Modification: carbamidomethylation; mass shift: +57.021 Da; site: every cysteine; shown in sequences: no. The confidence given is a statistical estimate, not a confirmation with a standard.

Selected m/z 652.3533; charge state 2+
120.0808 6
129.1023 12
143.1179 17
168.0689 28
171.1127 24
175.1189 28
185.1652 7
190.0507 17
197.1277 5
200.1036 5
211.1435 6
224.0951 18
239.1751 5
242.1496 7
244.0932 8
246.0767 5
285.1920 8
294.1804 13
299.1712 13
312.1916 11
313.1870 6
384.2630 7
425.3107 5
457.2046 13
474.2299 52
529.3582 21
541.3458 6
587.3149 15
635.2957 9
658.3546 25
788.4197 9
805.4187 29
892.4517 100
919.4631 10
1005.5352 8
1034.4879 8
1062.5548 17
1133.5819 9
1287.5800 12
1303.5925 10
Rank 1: VAAGISFAIPSDR [very high]
Molecular formula: C58H94N16O18 | Precursor error: -0.9 ppm | Backbone bonds with an ion: 9 of 12 | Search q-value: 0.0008 | From protein: Serine protease HTRA3 (Htra3, Q9D236) | Measured neutral mass: 1302.692 Da | Order not fixed by the main ion series: V1-A2, P10-D12
Fragment annotation:
* 175.1189 = y1
* 474.2299 = y4
* 587.3149 = y5
* 658.3546 = y6
* 805.4187 = y7
* 892.4517 = y8
* 1005.5352 = y9
* 1062.5548 = y10
* 171.1127 = b2
* 242.1496 = b3
* 299.1712 = b4
* 457.2046 = y4-NH3
* 143.1179 = a2
* 200.1036 = int(AAG)
* 211.1435 = int(IP)
* 313.1870 = int(AAGI)
* 120.0808 = imm F

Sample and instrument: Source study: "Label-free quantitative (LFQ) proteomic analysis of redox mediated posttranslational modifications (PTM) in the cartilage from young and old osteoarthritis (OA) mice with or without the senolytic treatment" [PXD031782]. Species: Mus musculus. The sample: strain: C57BL/6; material: knee joint cartilage; health: osteoarthritis (anterior cruciate ligament transection). Digestion protease: trypsin. Instrument for these spectra: Q Exactive HF.